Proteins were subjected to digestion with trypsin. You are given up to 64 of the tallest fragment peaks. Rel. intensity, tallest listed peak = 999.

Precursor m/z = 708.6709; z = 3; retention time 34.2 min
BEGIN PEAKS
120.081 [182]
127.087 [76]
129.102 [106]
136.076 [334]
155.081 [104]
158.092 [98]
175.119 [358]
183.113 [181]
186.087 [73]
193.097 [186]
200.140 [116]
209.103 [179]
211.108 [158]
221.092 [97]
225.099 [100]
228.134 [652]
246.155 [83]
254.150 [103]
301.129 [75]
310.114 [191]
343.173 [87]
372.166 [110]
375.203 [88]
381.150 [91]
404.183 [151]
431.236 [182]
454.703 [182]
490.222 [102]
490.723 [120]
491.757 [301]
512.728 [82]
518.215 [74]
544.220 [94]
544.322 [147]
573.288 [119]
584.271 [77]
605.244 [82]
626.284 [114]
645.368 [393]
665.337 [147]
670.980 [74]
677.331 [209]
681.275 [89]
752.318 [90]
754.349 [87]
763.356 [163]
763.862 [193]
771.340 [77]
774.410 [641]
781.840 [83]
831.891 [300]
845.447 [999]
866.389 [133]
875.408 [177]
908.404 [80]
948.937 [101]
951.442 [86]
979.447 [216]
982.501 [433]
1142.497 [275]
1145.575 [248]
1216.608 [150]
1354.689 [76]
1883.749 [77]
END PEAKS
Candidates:
  LNFSHGDHAYHAETIANAR: 99%
Molecular formula: C92H134N30O29
Calculated mass: 2122.9933 Da
Mass error: -1.1 ppm
Share of listed intensity explained: 81%
Cleavages seen: 16 of 18
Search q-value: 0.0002
From protein: Pyruvate kinase (PTSG_00497, F2TWM6)
Protein's organism: Salpingoeca rosetta
Identified fragments:
175.119 y1+
246.155 y2+
431.236 y4+
544.322 y5+
645.368 y6+
774.410 y7+
845.447 y8+
982.501 y9+
491.757 y9++
1145.575 y10+
573.288 y10++
1216.608 y11+
677.331 y12++
763.356 y14++
831.891 y15++
875.408 y16++
948.937 y17++
670.980 y18+++
228.134 b2+
375.203 b3+
771.340 b7+
908.404 b8+
454.703 b8++
979.447 b9+
490.222 b9++
1142.497 b10+
158.092 y1-NH3+
343.173 y3-NH3+
754.349 y14-H2O++
211.108 b2-NH3+
781.840 b14-H2O++
200.140 a2+
951.442 a9+
186.087 internal AN
209.103 internal HA
225.099 internal SH
301.129 internal YH
310.114 internal HGD
372.166 internal FSH
381.150 internal GDHA
120.081 imm F
136.076 imm Y
490.723 b9++ isotope
763.862 y14++ isotope